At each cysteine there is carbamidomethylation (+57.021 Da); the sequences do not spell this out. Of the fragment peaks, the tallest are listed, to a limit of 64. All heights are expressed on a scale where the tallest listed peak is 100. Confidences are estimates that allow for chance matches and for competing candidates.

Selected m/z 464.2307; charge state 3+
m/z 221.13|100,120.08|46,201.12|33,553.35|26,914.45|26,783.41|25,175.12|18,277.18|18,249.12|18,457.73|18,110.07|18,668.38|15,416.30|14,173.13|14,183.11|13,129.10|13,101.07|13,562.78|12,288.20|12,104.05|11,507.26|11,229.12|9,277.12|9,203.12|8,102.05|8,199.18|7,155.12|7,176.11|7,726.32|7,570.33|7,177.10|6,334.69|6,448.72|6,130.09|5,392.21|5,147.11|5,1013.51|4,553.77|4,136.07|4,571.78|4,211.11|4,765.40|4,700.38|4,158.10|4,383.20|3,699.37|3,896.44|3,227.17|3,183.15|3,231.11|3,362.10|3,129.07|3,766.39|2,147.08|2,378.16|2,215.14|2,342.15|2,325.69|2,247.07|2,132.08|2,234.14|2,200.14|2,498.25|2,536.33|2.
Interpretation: TFEVMDDHKLR 99%
Bonds covered: 9 of 10
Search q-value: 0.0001
Observed mass: 1389.670 Da
Annotated peaks: 221.13 [a2], 120.08 [F immonium], 201.12 [internal-EV-CO], 553.35 [y4], 914.45 [y7], 783.41 [y6], 175.12 [y1], 277.18 [y4++], 249.12 [b2], 457.73 [y7++], 110.07 [H immonium], 668.38 [y5], 416.30 [y3], 562.78 [y9-H2O++], 288.20 [y2], 104.05 [M immonium], 507.26 [y8++], 229.12 [internal-EV], 277.12 [internal-FE], 102.05 [E immonium], 334.69 [y5++], 448.72 [y7-H2O++], 392.21 [y6++], 1013.51 [y8], 571.78 [y9++], 211.11 [internal-EV-H2O], 765.40 [y6-H2O], 383.20 [y6-H2O++], 896.44 [y7-H2O], 231.11 [b2-H2O], 362.10 [internal-MDD], 766.39 [y6-NH3], 378.16 [b3], 325.69 [y5-H2O++], 247.07 [internal-MD], 200.14 [y3-NH3++], 498.25 [y8-H2O++], 536.33 [y4-NH3]

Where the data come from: Species in the dataset: Aedes aegypti and Dengue virus. Peptides were generated by digestion with trypsin.